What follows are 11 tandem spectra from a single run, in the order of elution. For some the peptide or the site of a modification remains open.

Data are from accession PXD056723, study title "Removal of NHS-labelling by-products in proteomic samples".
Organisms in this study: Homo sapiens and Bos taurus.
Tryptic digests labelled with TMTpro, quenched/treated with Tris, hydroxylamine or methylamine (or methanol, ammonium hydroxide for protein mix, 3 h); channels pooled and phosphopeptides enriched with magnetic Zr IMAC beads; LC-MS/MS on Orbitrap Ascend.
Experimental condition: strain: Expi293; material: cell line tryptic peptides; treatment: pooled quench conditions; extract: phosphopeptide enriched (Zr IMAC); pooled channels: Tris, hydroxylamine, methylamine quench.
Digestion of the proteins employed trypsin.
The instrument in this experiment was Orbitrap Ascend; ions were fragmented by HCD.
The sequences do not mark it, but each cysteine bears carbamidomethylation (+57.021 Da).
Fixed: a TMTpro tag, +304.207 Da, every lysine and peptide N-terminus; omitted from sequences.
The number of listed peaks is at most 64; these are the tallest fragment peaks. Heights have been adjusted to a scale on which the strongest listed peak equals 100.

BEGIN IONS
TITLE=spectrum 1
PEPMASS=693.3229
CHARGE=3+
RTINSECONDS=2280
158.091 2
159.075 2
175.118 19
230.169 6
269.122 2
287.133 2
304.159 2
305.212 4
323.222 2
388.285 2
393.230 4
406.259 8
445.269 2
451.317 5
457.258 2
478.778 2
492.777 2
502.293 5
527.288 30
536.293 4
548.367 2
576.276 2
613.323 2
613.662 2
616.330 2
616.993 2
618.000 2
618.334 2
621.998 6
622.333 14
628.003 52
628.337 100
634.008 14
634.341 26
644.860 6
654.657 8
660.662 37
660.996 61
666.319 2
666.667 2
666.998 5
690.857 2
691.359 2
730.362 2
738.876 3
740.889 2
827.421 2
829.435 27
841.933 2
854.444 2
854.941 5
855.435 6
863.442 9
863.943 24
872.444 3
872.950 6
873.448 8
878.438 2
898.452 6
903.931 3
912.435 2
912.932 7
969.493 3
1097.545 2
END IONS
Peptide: TPGS[Phospho]RQAS[Phospho]PTEVVER (probable) or T[Phospho]PGSRQAS[Phospho]PTEVVER (unlikely)
Modified residues: phosphorylation on S4 and phosphorylation on S8 | Formula: C74[13C]7H139N23[15N]2O34P2 | Precursor mass error: -4.7 ppm | Explained intensity: 33% | Bonds covered: 5 of 14 | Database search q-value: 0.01 | Neutral mass: 2076.947 Da | Order taken from the database: P2-S8, P9-E11
Peaks accounted for (top candidate):
mz,ion
158.091,y(1)-NH3
175.118,y(1)
287.133,y(2)-NH3
304.159,y(2)
305.212,whole tag
393.230,b(5)-H3PO4²⁺
406.259,b(1)
457.258,b(6)-H3PO4²⁺
492.777,b(7)-H3PO4²⁺
502.293,y(4)
576.276,b(8)-H3PO4²⁺
613.323,y(5)-H2O
660.662,prec-H3PO4³⁺
660.996,prec-H3PO4³⁺+i
829.435,y(7)
898.452,y(8)-H3PO4
969.493,y(9)-H3PO4
1097.545,y(10)-H3PO4

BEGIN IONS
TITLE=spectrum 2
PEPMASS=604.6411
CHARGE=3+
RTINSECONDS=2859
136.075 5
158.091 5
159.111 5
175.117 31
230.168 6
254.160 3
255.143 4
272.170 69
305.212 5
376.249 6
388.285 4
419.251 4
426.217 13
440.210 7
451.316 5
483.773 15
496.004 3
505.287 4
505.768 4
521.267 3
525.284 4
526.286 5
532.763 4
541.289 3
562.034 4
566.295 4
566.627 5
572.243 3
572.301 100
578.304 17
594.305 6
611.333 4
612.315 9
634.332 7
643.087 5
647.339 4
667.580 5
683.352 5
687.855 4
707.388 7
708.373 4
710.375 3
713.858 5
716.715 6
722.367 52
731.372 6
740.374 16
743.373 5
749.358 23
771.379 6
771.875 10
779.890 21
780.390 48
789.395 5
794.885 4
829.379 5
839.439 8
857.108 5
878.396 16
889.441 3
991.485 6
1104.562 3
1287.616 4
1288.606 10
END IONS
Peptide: AHM[Oxidation]AVTSFSINSAR (unlikely)
Neutral mass: 1810.901 Da
Peaks accounted for:
mz,ion
158.091,y(1)-NH3
175.117,y(1)
305.212,whole tag
376.249,b(1)
532.763,y(10)-NH3²⁺
647.339,y(6)
683.352,b(10)²⁺
731.372,b(4)
740.374,b(11)²⁺

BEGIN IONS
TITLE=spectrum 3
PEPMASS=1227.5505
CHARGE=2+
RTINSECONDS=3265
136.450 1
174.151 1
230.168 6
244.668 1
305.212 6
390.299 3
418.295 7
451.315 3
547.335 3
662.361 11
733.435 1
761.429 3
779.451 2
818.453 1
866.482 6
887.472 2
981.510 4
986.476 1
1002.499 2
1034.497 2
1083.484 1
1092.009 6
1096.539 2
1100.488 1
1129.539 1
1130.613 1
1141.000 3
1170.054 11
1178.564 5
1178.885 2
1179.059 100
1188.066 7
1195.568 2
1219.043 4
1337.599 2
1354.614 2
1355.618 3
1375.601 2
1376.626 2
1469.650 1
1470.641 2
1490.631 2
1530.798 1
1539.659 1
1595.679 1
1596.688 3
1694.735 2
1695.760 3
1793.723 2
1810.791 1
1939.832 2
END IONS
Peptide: LEDT[Phospho]WAY[Phospho]CQDTRK (possible) or LEDT[Phospho]WAYCQDT[Phospho]RK (unlikely)
Neutral mass: 2453.086 Da
Peaks accounted for (top candidate):
mz,ion
305.212,whole tag
390.299,a(1)
418.295,b(1)
451.315,y(1)
547.335,b(2)
662.361,b(3)
1100.488,b(6)
1178.564,prec-H3PO4²⁺

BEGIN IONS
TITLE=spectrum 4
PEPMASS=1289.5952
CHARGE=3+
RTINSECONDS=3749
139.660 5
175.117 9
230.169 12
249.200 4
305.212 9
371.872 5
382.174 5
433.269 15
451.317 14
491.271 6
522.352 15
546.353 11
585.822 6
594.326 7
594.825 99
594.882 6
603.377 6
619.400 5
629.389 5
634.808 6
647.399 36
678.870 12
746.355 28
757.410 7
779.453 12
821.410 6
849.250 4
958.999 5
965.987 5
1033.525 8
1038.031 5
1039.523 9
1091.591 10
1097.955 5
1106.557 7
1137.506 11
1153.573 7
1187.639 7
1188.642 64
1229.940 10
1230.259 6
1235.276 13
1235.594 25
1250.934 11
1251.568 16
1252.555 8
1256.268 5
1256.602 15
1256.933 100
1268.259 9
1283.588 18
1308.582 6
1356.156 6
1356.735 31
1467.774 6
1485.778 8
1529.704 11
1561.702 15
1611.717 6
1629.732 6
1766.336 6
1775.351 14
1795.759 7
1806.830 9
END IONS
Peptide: no confident match
Neutral mass: 3865.764 Da

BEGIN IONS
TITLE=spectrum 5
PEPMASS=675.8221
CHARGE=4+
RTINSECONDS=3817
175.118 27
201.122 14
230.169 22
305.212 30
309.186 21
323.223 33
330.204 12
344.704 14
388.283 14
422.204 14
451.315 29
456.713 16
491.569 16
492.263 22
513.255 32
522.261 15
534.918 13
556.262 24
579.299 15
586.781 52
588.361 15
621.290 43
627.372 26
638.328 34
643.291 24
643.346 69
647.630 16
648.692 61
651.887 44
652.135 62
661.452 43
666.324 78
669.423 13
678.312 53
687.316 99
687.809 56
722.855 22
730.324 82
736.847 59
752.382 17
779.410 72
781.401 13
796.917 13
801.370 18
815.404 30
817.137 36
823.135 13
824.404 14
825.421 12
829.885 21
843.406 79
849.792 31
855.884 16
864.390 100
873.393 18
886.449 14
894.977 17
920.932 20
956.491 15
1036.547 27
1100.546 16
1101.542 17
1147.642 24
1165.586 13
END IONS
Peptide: unidentified
Neutral mass: 2699.259 Da

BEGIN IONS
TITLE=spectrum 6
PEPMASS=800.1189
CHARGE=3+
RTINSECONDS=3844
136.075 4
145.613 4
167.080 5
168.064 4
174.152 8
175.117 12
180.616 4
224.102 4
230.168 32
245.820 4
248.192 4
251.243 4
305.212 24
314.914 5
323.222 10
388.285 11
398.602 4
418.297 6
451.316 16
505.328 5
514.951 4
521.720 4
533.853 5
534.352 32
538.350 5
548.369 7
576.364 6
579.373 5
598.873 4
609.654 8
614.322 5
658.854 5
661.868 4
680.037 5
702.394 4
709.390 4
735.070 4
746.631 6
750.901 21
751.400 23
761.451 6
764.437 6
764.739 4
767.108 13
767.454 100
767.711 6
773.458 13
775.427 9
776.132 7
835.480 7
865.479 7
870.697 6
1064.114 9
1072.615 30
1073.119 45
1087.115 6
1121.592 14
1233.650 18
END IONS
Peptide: LSASTASELS[Phospho]PKSK (likely) or LSASTAS[Phospho]ELSPKSK (unlikely)
Neutral mass: 2397.335 Da
Peaks accounted for (top candidate):
mz,ion
305.212,whole tag
418.297,b(1)
451.316,y(1)
505.328,b(2)
534.352,y(4)²⁺
538.350,y(2)
548.369,a(3)
576.364,b(3)
764.437,b(5)
767.454,prec-H3PO4³⁺
835.480,b(6)
1233.650,b(10)-H3PO4

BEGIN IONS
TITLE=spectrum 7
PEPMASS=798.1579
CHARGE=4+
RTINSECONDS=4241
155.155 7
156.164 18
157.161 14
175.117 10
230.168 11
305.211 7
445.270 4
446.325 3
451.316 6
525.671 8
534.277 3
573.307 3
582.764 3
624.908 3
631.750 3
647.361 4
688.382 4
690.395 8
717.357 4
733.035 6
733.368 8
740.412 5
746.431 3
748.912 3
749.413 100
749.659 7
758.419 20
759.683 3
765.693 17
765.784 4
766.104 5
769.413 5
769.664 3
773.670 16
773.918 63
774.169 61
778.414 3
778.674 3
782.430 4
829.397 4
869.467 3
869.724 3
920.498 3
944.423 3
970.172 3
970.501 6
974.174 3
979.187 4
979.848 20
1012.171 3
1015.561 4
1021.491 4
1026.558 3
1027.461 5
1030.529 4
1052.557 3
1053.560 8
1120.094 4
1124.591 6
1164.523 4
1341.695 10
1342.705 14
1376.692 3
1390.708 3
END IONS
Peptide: no peptide assigned
Neutral mass: 3188.602 Da

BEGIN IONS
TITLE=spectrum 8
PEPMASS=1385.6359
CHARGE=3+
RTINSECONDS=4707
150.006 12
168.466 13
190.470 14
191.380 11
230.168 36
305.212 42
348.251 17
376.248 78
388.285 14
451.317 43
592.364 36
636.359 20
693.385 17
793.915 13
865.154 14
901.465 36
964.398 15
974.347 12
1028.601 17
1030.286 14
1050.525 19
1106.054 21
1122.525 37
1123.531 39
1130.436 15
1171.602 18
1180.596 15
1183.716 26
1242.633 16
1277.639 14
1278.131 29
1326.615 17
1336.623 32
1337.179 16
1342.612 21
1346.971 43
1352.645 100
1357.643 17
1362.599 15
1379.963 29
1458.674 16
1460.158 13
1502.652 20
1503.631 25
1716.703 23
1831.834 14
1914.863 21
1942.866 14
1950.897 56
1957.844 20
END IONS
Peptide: no peptide assigned
Neutral mass: 4153.886 Da

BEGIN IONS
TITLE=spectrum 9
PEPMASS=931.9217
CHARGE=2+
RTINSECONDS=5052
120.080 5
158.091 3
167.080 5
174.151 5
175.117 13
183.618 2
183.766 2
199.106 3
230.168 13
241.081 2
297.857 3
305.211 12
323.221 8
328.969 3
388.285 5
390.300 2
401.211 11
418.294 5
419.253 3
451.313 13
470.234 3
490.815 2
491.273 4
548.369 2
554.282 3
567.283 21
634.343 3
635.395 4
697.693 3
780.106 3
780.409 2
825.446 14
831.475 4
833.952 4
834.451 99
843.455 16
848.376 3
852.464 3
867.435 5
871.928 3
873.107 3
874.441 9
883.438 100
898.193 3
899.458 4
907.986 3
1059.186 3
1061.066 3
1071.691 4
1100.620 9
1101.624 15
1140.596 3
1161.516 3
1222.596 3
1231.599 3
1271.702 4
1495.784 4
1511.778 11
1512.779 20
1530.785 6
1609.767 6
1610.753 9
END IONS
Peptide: no reliable match
Neutral mass: 1861.829 Da

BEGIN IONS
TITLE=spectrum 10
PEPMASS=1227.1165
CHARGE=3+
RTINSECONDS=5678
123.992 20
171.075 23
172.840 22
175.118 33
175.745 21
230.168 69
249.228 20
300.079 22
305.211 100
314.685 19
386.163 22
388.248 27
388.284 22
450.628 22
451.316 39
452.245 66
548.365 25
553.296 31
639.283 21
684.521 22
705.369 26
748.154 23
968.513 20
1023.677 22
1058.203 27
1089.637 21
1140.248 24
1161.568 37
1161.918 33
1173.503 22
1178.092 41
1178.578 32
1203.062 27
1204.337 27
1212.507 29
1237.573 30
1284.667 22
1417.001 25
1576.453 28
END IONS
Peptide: no reliable match
Neutral mass: 3678.328 Da

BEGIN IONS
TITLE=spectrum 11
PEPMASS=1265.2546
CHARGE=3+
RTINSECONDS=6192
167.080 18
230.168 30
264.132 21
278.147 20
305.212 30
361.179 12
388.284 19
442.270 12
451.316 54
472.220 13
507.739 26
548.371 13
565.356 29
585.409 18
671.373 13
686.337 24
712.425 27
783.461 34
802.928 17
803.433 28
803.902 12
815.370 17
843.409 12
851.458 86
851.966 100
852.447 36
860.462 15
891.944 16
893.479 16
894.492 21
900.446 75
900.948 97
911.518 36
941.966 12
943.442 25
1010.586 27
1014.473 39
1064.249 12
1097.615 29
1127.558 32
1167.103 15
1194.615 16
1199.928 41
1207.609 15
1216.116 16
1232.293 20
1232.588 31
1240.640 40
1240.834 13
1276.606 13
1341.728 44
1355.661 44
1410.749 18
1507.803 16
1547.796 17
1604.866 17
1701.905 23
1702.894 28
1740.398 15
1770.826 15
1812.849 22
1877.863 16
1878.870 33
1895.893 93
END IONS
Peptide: unknown
Neutral mass: 3792.742 Da